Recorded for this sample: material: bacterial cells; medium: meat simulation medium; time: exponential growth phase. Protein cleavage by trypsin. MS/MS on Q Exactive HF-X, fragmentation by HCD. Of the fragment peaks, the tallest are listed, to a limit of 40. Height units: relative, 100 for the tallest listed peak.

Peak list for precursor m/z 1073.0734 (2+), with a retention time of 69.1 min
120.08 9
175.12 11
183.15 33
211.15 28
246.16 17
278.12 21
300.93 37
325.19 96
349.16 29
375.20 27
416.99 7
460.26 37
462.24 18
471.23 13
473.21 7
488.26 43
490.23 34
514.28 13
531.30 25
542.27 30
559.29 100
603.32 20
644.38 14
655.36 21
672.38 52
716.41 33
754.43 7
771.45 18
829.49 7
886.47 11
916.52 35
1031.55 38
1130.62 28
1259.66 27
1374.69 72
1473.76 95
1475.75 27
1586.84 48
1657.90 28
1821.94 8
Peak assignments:
| m/z | ion |
|---|---|
| 175.12 | y1 |
| 246.16 | y2 |
| 375.20 | y3 |
| 490.23 | y4 |
| 603.32 | y5 |
| 716.41 | y6 |
| 829.49 | y7 |
| 916.52 | y8 |
| 1031.55 | y9 |
| 1130.62 | y10 |
| 1259.66 | y11 |
| 1374.69 | y12 |
| 1473.76 | y13 |
| 1586.84 | y14 |
| 1657.90 | y15 |
| 211.15 | b2 |
| 325.19 | b3 |
| 488.26 | b4 |
| 559.29 | b5 |
| 672.38 | b6 |
| 771.45 | b7 |
| 886.47 | b8 |
| 473.21 | y4-NH3 |
| 471.23 | b4-NH3 |
| 542.27 | b5-NH3 |
| 655.36 | b6-NH3 |
| 754.43 | b7-NH3 |
| 183.15 | a2 |
| 460.26 | a4 |
| 531.30 | a5 |
| 278.12 | internal NY |
| 349.16 | internal NYA |
| 462.24 | internal LNYA |
Match: PLNYAIVDEVDSILIDEAR
Match confidence: 99%
Runners-up: none found
PTMs: none
Theoretical neutral mass: 2144.1001 Da
Matched intensity: 91%
Bond coverage: 17 of 18
Observed mass: 2144.132 Da